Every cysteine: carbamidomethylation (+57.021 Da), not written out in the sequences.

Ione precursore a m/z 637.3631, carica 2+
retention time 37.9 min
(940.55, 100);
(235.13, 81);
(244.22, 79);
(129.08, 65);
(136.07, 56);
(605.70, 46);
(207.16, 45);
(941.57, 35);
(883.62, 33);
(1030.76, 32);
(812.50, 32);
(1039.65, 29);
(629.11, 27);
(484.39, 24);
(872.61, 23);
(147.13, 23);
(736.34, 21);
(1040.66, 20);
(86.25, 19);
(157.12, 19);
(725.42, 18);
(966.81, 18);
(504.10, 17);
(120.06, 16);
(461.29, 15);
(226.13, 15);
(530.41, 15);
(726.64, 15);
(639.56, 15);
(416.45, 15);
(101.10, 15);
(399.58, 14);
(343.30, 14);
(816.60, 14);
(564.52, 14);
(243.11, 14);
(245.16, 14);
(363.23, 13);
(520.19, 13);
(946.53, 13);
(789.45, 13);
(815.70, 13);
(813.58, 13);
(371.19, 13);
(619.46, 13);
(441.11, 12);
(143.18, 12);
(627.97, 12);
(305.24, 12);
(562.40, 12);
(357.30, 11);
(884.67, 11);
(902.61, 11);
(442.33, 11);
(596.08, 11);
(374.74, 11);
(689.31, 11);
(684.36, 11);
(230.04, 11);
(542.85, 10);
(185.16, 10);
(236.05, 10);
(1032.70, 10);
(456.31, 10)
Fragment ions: immonium L/I = 86.25 | a1 = 101.10 | y1-H2O = 129.08 | y1 = 147.13 | y2-H2O = 226.13 | y2 = 244.22 | y3 = 343.30 | b3 = 357.30 | y4 = 456.31 | b11++ or y11-H2O++ = 564.52 | b10 = 1030.76 | y10 = 1032.70
Peptide call: KIDAVGM(ox)SLVPK 50%; alternatively KLDAVGM(ox)SLVPK 50%
Mass alone cannot separate the I and L versions.

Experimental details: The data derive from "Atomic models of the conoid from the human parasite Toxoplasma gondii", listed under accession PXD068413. The specimen is from Toxoplasma gondii. Peptides were produced with trypsin as the protease. Note that the instrument was Orbitrap Eclipse. Expect fragment mass errors of up to 0.5 m/z.